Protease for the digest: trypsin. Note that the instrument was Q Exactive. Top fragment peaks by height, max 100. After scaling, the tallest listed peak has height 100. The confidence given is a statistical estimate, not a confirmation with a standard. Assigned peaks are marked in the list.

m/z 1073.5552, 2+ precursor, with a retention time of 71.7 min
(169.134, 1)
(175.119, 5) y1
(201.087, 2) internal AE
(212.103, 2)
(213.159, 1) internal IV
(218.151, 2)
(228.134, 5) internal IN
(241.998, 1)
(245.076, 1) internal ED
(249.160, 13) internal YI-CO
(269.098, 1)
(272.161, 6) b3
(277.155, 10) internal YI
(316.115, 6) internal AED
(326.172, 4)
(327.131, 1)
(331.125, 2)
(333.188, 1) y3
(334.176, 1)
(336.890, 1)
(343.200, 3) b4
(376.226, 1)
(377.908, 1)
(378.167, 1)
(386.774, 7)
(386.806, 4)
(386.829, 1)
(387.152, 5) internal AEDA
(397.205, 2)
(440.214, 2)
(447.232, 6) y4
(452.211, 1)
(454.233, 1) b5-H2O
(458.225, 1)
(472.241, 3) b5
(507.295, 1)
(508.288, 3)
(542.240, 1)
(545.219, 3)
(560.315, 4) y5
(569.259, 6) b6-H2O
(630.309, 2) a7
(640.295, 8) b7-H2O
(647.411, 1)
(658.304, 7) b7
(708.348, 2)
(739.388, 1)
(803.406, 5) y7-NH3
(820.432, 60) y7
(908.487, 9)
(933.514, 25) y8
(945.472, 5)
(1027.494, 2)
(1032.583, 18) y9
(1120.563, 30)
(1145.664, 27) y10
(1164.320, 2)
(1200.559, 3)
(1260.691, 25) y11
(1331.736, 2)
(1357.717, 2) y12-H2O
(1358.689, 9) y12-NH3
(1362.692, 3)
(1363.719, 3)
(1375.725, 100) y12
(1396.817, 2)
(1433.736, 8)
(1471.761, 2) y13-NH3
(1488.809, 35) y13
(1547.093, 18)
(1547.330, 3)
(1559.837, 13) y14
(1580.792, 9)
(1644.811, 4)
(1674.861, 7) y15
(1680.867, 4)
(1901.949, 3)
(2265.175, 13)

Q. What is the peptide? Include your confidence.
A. TGIAEDAIN(deam)DIVLPYINSAR
Est. probability: 99%

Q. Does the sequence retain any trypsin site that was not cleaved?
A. There are none.

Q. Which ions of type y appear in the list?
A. y1, y3, y4, y5, y7, y8, y9, y10, y11, y12, y13, y14 and y15.